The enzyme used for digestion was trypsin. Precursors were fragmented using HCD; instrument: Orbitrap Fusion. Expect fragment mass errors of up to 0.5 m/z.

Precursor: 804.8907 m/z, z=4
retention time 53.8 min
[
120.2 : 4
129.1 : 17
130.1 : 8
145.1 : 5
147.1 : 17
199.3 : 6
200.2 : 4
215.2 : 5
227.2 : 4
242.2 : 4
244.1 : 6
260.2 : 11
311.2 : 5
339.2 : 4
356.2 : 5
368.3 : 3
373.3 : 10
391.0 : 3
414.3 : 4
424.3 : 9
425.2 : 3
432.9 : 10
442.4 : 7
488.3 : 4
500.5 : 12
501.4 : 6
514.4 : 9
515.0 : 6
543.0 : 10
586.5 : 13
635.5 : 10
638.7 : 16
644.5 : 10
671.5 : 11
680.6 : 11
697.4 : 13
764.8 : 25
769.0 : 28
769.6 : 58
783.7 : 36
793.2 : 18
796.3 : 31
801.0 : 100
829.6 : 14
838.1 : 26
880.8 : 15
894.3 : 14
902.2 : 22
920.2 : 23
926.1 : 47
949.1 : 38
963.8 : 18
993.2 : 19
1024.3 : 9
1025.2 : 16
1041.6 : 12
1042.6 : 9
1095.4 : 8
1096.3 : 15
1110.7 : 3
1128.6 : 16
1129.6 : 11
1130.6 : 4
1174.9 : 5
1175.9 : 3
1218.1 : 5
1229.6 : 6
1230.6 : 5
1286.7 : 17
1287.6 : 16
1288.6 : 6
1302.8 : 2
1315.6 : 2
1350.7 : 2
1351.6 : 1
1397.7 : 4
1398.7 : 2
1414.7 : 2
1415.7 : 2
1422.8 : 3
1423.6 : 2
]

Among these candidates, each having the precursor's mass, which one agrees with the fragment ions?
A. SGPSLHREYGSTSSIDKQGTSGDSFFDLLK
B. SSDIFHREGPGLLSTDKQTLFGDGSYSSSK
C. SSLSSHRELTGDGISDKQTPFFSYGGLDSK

A = SGPSLHREYGSTSSIDKQGTSGDSFFDLLK.

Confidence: very high
Interpreted peaks: immonium F at 120.2, y1-H2O at 129.1, b2 at 145.1, y1 at 147.1, y2 at 260.2, b4-H2O at 311.2, y3-NH3 at 356.2, b7^2 at 368.3, y3 at 373.3, a5 at 414.3, b5-H2O at 424.3, b5-H2O+i at 425.2, b8^2 at 432.9, b5 at 442.4, y4 at 488.3, b9^2 at 514.4, b10^2 at 543.0, b11^2 at 586.5, y5 at 635.5, b13^2 at 680.6, b20^3 at 697.4, b23^3 at 783.7, y15^2 at 829.6, b16^2 at 838.1, b17^2 at 902.2, y25^3 at 926.1, b27^3 at 949.1, y26^3 at 963.8, y28^3 at 1025.2, y9 at 1041.6, y9+i at 1042.6, y21^2 at 1095.4, y10-H2O at 1110.7, y10 at 1128.6, y10+i at 1129.6, b23^2 at 1174.9, b24^2 at 1218.1, y11 at 1229.6, y11+i at 1230.6, y12 at 1286.7, y12+i at 1287.6, y13-NH3 at 1397.7, y13-NH3+i at 1398.7, y13 at 1414.7, y13+i at 1415.7, b27^2 at 1422.8